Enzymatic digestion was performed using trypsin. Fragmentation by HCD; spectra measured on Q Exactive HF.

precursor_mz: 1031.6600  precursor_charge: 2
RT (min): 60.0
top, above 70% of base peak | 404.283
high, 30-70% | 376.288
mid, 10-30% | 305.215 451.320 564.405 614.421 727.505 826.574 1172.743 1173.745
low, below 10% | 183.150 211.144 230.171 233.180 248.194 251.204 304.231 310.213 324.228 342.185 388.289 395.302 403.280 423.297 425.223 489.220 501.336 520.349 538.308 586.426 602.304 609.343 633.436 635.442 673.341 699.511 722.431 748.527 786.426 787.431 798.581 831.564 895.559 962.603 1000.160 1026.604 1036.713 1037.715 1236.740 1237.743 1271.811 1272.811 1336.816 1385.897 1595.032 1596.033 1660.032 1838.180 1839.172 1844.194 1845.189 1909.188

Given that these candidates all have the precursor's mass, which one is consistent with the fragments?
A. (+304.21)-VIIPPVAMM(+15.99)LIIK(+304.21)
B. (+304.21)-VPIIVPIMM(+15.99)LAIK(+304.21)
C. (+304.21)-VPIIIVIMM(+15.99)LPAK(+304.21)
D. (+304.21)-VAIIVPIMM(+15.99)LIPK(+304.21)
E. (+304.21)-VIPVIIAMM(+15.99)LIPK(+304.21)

Answer: B
The b and y ions that match come to 4 for A, 13 for B, 5 for C, 2 for D and 5 for E.

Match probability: 95%
Competing matches: (+304.21)-VPIIVPIM(+15.99)MLAIK(+304.21) (prob. 5%)
Fragment ions (top candidate):
183.150 int. PI-CO
211.144 int. PI
305.215 whole tag
310.213 int. IVP
324.228 int. PII
342.185 int. PIM
376.288 a1
404.283 b1
423.297 int. PIIV
451.320 y1
489.220 int. PIMM(+15.99)
501.336 b2
520.349 int. PIIVP
564.405 y2
586.426 a3
602.304 int. PIMM(+15.99)L
614.421 b3
633.436 int. PIIVPI
635.442 y3
673.341 int. PIMM(+15.99)LA
699.511 a4
727.505 b4
748.527 y4
798.581 a5
826.574 b5
831.564 y5-CH4SO
895.559 y5
962.603 y6-CH4SO
1026.604 y6
1036.713 b7
1037.715 b7 isotope
1172.743 y8-CH4SO
1236.740 y8
1271.811 y9-CH4SO
1595.032 y12-CH4SO